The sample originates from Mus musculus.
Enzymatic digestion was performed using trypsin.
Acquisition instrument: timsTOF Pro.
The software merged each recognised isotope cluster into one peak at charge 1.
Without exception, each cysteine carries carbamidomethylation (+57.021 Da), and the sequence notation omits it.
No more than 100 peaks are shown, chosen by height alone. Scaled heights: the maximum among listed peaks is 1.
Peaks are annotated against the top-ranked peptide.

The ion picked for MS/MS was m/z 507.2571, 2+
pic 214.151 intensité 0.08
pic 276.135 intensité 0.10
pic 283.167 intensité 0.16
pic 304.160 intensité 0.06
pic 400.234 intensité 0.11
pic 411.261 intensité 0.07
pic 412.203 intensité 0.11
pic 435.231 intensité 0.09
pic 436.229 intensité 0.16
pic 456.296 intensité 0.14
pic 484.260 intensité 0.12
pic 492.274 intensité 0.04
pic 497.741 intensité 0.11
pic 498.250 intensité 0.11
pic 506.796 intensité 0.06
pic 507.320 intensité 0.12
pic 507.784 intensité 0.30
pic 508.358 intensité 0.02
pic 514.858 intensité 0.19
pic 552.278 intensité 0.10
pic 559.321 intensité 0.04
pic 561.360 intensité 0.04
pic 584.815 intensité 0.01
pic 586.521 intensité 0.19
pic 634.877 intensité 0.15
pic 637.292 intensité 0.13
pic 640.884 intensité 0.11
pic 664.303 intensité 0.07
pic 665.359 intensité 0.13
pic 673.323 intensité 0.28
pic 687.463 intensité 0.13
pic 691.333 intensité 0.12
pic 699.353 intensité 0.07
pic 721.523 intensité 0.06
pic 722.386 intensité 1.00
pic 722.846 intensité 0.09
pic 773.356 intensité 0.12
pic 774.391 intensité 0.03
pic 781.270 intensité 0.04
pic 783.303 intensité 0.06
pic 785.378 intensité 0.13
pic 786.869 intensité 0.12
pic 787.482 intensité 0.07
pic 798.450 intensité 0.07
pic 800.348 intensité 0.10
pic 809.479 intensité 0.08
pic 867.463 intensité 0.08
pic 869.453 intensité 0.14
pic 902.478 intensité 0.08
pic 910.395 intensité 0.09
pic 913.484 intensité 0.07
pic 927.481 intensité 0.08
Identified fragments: 304.16 [y2], 435.23 [y6²⁺], 498.25 [p-H2O²⁺], 665.36 [y4], 722.39 [y5], 869.45 [y6]
Candidates:
1. SGFGK(hib)FER [strong, 90%]
Precursor error: +1.8 ppm
Share of listed intensity explained: 25%
Bond coverage: 4 of 7
Measured neutral mass: 1012.500 Da
Order not fixed by the main ion series: S1-G2, K5-F6, E7-R8